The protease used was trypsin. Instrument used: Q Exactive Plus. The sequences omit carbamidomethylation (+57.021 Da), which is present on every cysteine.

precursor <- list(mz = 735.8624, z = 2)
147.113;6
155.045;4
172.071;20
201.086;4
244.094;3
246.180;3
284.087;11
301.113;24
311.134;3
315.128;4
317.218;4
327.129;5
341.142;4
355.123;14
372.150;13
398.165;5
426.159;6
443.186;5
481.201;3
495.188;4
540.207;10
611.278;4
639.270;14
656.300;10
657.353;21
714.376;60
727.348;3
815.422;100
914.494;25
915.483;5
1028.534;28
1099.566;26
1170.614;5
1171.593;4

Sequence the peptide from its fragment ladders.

Given a precursor m/z of 735.8624 and a charge of 2+, the neutral mass equals 1469.710 Da.

y series, read from the C-terminus, starting from water plus a proton (19.018):
y1 147.113: +128.095 = K
y2 246.180: +99.067 = V
y3 317.218: +71.038 = A
y 657.353: +340.135 = a gap (residues unknown)
y 714.376: +57.023 = G
y 815.422: +101.046 = T
y 914.494: +99.072 = V
y 1028.534: +114.040 = N
y 1099.566: +71.032 = A
y 1170.614: +71.048 = A
Spacing between the final y ion and MH+: 300.10 = a mass that would fit H + Y, or N + W

Here is the b series, read from the N-terminus and starting from a proton (1.007):
b2 172.071: +171.064 = a mass that would fit G + N
b3 301.113: +129.042 = E
b4 372.150: +71.037 = A
b5 443.186: +71.036 = A
b7 656.300: +213.114 = a mass that would fit G + R, or N + V

The steps fix <gap 171.064>EAANVTG<gap 340.135>AVK, where a mass stands for residues that they leave open.

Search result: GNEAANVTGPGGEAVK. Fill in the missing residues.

171.064 = GN (calculated 171.064)
340.135 = PGGE (calculated 340.138)
Peptide mass: 1469.711 Da (calculated).

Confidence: near certain
Ion assignments: {"y1+": 147.11, "b2-NH3+": 155.05, "b2+": 172.07, "EA internal": 201.09, "NE internal": 244.09, "y2+": 246.18, "b3-NH3+": 284.09, "b3+": 301.11, "NEA internal": 315.13, "y3+": 317.22, "PGGE internal": 341.14, "b4-NH3+": 355.12, "b4+": 372.15, "b5-NH3+": 426.16, "b5+": 443.19, "b6-NH3+": 540.21, "b7-NH3+": 639.27, "b7+": 656.30, "y7+": 657.35, "y8+": 714.38, "precursor-NH3++": 727.35, "y9+": 815.42, "y10+": 914.49, "y11+": 1028.53, "y12+": 1099.57, "y13+": 1170.61}